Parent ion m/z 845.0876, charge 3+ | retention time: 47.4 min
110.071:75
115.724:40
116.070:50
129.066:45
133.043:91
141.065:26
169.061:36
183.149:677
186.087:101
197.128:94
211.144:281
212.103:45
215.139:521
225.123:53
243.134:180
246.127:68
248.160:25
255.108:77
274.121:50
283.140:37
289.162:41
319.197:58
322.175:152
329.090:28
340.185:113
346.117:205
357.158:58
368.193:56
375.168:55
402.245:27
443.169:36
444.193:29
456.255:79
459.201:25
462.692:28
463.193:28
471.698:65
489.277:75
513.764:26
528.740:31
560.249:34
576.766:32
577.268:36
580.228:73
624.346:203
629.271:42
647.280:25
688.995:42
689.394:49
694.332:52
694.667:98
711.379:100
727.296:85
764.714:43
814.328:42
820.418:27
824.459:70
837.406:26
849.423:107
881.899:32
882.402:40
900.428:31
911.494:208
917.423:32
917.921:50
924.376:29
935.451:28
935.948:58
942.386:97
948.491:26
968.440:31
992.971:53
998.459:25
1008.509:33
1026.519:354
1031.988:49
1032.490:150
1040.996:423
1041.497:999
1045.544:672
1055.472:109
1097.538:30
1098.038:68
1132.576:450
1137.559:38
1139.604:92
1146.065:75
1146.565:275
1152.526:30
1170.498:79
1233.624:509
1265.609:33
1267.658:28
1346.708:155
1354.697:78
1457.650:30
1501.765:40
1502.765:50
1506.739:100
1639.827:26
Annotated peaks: 1041.497: y19++ iso1, 215.139: a2, 1040.996: y19++, 1026.519: y10, 911.494: y9, 346.117: NAC[Carbamidomethyl] internal, 624.346: y6, 243.134: b2, 322.175: b3-H2O, 1032.490: b9, 340.185: b3, 711.379: y7, 1139.604: y11, 133.043: imm(C(cam)), 727.296: PNAC[Carbamidomethyl]HF internal, 456.255: y4, 1354.697: y13, 110.071: imm(H), 1146.065: y21++, 580.228: PNAC[Carbamidomethyl]H internal, 824.459: y8, 1098.038: y20++ iso1, 319.197: y3, 935.948: y17++ iso1, 225.123: b2-H2O, 116.070: y2-NH3++, 1502.765: y14 iso1, 1031.988: y19-H2O++, 1501.765: y14, 1137.559: y21-NH3++, 283.140: PNA internal, 443.169: PNAC[Carbamidomethyl] internal, 1008.509: y10-H2O, 1097.538: y20++, 1267.658: y12, 935.451: y17++, 513.764: y10++, 248.160: y2
Top hit: ELPLPNAC[Carbamidomethyl]HFSQIN[Deamidated]SLSPAHATK
Conf.: 99%
Molecular formula: C111H173N31O35S | Theoretical neutral mass: 2532.2431 Da | Mass error: -0.8 ppm | Intensity explained: 47% | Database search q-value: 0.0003 | Precursor neutral mass: 2532.241 Da

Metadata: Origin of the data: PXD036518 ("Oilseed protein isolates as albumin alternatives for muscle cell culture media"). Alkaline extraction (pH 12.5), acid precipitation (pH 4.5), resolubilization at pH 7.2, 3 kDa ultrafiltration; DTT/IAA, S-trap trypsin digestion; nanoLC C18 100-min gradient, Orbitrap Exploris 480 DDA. Conditions of this sample: organism: Brassica napus; material: rapeseed protein isolate; extract: alkaline extraction, acid precipitation, soluble at pH 7.2, ultrafiltration 3 kDa. For digestion, trypsin was used. The measurements used Orbitrap Exploris 480 as the mass spectrometer and HCD for fragmentation.